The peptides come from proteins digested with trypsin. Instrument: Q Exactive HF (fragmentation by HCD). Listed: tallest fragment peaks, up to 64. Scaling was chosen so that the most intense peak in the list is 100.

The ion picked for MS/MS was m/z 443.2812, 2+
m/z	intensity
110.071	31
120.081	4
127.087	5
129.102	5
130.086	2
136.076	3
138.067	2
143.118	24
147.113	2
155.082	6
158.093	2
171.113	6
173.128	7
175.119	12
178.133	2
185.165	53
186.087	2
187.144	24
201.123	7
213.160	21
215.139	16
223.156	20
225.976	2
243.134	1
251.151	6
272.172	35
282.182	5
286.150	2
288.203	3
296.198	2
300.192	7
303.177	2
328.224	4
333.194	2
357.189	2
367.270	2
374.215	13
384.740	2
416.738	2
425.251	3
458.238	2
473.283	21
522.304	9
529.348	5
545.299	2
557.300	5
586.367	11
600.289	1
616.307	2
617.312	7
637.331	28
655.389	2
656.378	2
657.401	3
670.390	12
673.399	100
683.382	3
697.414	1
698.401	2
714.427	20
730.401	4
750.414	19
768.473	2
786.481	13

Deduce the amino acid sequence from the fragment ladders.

The precursor at m/z 443.2812 with charge 2+ has a neutral mass of 884.548 Da.

y series read C-terminus first; origin at water plus a proton (19.018):
y1 175.119: +156.101 = R
y2 303.177: +128.058 = Q
y3 374.215: +71.038 = A
y4 473.283: +99.068 = V
y5 586.367: +113.084 = L/I
y6 673.399: +87.032 = S
y7 786.481: +113.082 = L/I
Step from the final y ion to the whole peptide (MH+): 99.07 = V

b series from the N-terminal end, starting value H+ (1.007):
b2 213.160: +212.153 = a gap that could be L/I + V
b3 300.192: +87.032 = S

Peptide matched to the spectrum: VLSLVAQR, computed mass 884.544 Da. Caveat: nothing in these steps tells L from I.

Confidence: high
Labelled peaks: {"int(VA-CO)": 143.118, "y1-NH3": 158.093, "int(VA)": 171.113, "int(LS-CO)": 173.128, "y1": 175.119, "a2": 185.165, "int(LS)": 201.123, "b2": 213.160, "b3-H2O": 282.182, "y2-NH3": 286.150, "b3": 300.192, "y2": 303.177, "y3-NH3": 357.189, "y3": 374.215, "y7-H2O++": 384.740, "y4": 473.283, "y5": 586.367, "y6-H2O": 655.389, "y6-NH3": 656.378, "y6": 673.399, "y7-H2O": 768.473, "y7": 786.481}
Another precursor seems to contribute: TLLVADPR/2 at m/z 442.76, with b2 215.139, y2 272.172, b3 328.224, y4 458.238, y5 557.300, y6 670.390